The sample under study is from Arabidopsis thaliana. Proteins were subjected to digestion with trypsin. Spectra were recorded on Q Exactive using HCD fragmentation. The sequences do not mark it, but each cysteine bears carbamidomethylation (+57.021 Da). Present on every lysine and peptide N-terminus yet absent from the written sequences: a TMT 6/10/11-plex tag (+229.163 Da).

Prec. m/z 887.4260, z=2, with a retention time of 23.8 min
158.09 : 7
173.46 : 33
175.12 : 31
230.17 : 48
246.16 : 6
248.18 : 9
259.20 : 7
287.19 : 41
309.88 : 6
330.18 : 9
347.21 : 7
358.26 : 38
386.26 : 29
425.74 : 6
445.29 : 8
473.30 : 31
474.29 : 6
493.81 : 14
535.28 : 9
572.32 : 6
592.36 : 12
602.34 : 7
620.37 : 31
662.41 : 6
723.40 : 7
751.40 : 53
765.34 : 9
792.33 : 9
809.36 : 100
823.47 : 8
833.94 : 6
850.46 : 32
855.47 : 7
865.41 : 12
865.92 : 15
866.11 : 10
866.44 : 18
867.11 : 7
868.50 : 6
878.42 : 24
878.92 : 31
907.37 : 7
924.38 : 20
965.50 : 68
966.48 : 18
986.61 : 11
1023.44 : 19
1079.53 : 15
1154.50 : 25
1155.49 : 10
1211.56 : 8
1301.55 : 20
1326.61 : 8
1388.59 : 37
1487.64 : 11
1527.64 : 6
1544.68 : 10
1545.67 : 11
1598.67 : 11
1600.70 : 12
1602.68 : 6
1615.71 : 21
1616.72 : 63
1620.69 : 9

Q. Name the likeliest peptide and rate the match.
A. GVSFMVDNCSTTAR (0.99)

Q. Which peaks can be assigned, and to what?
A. 175.12 = y(1); 246.16 = y(2); 347.21 = y(3); 535.28 = y(5); 809.36 = y(7); 924.38 = y(8); 1023.44 = y(9); 1154.50 = y(10); 1301.55 = y(11); 1388.59 = y(12); 1487.64 = y(13); 287.19 = b(1); 386.26 = b(2); 473.30 = b(3); 620.37 = b(4); 751.40 = b(5); 850.46 = b(6); 965.50 = b(7); 1079.53 = b(8); 1326.61 = b(10); 158.09 = y(1)-17; 330.18 = y(3)-17; 792.33 = y(7)-17; 907.37 = y(8)-17; 602.34 = b(4)-18; 259.20 = a(1); 358.26 = a(2); 445.29 = a(3); 592.36 = a(4); 878.42 = p-18^2+; 878.92 = p-17^2+; 230.17 = whole tag